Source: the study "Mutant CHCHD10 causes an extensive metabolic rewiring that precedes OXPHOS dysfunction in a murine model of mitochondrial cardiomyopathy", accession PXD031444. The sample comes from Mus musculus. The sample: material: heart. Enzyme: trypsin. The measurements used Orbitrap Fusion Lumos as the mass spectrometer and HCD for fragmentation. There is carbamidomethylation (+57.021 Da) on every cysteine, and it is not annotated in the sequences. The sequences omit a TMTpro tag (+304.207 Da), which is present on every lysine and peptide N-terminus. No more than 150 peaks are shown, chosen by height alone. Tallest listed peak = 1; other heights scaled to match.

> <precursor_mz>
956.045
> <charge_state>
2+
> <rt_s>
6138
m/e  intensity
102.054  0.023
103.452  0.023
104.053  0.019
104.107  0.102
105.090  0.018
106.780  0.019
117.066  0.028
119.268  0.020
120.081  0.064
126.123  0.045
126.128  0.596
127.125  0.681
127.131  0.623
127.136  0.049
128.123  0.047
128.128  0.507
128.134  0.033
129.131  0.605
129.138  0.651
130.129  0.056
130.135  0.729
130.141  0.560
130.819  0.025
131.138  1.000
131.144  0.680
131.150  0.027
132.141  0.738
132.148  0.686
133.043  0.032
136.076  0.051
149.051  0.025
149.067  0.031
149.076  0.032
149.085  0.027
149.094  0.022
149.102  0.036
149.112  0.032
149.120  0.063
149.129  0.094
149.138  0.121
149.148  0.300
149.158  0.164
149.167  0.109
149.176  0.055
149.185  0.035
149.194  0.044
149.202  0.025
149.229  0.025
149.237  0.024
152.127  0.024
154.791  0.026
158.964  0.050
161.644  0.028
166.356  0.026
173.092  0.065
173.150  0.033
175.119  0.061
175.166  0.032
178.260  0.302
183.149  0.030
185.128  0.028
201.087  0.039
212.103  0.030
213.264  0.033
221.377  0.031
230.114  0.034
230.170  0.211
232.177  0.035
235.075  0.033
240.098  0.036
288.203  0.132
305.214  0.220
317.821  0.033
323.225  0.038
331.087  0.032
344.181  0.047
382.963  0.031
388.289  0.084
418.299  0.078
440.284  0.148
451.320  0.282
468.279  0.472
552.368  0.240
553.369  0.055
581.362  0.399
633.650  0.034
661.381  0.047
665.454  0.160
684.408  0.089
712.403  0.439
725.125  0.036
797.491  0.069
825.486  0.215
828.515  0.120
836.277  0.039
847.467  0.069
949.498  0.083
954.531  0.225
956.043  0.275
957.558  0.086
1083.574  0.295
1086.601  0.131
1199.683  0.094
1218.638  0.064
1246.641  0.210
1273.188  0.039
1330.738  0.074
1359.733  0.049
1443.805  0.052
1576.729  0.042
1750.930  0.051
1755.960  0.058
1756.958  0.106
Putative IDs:
* YLMIEEYLTK (prob. 99%)
Formula: C77[13C]14H145N13[15N]4O24S
Calculated monoisotopic mass: 1910.0720 Da
Share of listed intensity explained: 75%
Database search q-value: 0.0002
Source protein: BAG family molecular chaperone regulator 3 (Bag3, Q9JLV1)
Residues: 456-465
Observed mass: 1910.075 Da
Order not shown by the fragments: none
Peak identities:
ion	m/z
immonium E	102.054
immonium M	104.053
reporter ion	126.123
reporter ion	126.128
reporter ion	127.125
reporter ion	127.131
reporter ion	127.136
reporter ion	128.123
reporter ion	128.128
reporter ion	128.134
reporter ion	129.131
reporter ion	129.138
reporter ion	130.129
reporter ion	130.135
reporter ion	130.141
reporter ion	131.138
reporter ion	131.144
reporter ion	131.150
reporter ion	132.141
reporter ion	132.148
immonium Y	136.076
tag ion	305.214
a1+	440.284
y1+	451.320
b1+	468.279
y2+	552.368
y2+ isotope	553.369
b2+	581.362
y3+	665.454
a3+	684.408
b3+	712.403
a4+	797.491
b4+	825.486
y4+	828.515
precursor++	956.043
b6+	1083.574
y6+	1086.601
y7+	1199.683
a7+	1218.638
b7+	1246.641
y8+	1330.738
b8+	1359.733
y9+	1443.805